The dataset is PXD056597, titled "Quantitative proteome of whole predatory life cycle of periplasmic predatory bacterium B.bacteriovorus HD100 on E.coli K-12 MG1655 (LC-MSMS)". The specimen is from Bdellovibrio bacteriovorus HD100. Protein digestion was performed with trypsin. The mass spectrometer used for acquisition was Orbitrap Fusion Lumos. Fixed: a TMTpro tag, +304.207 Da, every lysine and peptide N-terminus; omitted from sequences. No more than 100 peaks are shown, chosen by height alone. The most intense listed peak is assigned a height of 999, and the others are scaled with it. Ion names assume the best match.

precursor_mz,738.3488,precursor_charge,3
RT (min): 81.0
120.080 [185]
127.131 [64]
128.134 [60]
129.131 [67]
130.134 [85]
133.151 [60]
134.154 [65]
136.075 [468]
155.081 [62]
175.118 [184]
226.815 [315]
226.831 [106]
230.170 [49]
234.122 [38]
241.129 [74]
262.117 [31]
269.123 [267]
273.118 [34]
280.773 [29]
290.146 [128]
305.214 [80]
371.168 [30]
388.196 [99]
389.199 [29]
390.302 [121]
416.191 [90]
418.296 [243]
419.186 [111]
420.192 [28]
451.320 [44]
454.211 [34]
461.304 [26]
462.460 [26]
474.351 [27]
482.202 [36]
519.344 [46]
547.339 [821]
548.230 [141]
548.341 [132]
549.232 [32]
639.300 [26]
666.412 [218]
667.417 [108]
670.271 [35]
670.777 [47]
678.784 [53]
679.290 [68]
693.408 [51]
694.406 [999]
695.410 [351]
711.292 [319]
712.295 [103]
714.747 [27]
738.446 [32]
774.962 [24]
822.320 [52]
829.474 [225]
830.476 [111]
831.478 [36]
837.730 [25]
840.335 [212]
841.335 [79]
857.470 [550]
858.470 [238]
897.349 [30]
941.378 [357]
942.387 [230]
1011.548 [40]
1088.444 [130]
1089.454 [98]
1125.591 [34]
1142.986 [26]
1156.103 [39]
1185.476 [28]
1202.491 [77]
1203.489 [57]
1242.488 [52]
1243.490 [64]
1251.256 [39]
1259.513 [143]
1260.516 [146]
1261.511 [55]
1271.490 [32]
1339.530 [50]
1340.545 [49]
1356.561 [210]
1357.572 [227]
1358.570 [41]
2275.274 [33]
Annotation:
y1 +R 175.118
y2 +D 290.146
y3 +E 419.186
y4 +E 548.230
y5 +Y 711.292
y6 +E 840.335
y7 +T 941.378
y8 +F 1088.444
y9 +N 1202.491
y10 +G 1259.513
y11 +P 1356.561
y11++ 678.784
b1 +I 418.296
b2 +E 547.339
b3 +F 694.406
b4 +Y 857.470
b6 +PG 1011.548
b7 +N 1125.591
y2-NH3 273.118
y6-H2O 822.320
y9-NH3 1185.476
y10-NH3 1242.488
y11-NH3 1339.530
y11-NH3++ 670.271
a1 390.302
a2 519.344
a3 666.412
a4 829.474
internal PG 155.081
internal NF-CO 234.122
internal NF 262.117
internal PGN 269.123
internal PGNF 416.191
imm(F) 120.080
imm(Y) 136.075
cleaved tag 305.214
tag reporter 127.131
tag reporter 128.134
tag reporter 129.131
tag reporter 130.134
tag reporter 133.151
tag reporter 134.154
y3 13C 420.192
b2 13C 548.341
y4 13C 549.232
a3 13C 667.417
y11-NH3++ 13C 670.777
y11++ 13C 679.290
b3 13C 695.410
y5 13C 712.295
a4 13C 830.476
a4 13C2 831.478
y6 13C 841.335
b4 13C 858.470
y7 13C 942.387
y8 13C 1089.454
y9 13C 1203.489
y10-NH3 13C 1243.490
y10 13C 1260.516
y10 13C2 1261.511
y11-NH3 13C 1340.545
y11 13C 1357.572
y11 13C2 1358.570
Peptide candidates: {"IEFYPGNFTEYEEDR": 0.99}
Matched intensity: 88%; Bonds covered: 14 of 14